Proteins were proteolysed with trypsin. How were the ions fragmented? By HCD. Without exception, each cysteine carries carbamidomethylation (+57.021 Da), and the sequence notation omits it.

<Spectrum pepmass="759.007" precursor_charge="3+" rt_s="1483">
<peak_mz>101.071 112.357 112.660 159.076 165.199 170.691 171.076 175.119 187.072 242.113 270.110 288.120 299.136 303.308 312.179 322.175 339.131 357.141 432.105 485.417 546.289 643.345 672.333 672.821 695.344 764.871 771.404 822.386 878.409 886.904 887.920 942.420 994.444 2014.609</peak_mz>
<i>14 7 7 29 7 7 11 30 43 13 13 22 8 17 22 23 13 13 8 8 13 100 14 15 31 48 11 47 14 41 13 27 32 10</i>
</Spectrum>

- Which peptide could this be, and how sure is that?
  DATSQEN[+0.9840]GQSTQQQQPPHHR, 0.98

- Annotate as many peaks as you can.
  {"101.071": "imm Q", "159.076": "a2", "175.119": "y1", "187.072": "b2", "270.110": "b3-H2O", "288.120": "b3", "312.179": "y2", "322.175": "y5(2+)", "357.141": "b4-H2O", "546.289": "y4", "643.345": "y5", "672.333": "y11(2+)", "764.871": "y13(2+)", "771.404": "y6", "822.386": "y14(2+)", "886.904": "y15(2+)", "942.420": "y16-NH3(2+)", "994.444": "y17(2+)"}

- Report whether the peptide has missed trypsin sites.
  The peptide contains none.

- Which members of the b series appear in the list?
  b2 and b3.

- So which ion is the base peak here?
  The peak at m/z 643.345 is the ion y5, which here means the last 5 residues (PPHHR), charge 1+.

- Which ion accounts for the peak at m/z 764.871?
  That peak, m/z 764.871, is y13(2+): the last 13 residues (GQSTQQQQPPHHR), charge 2+.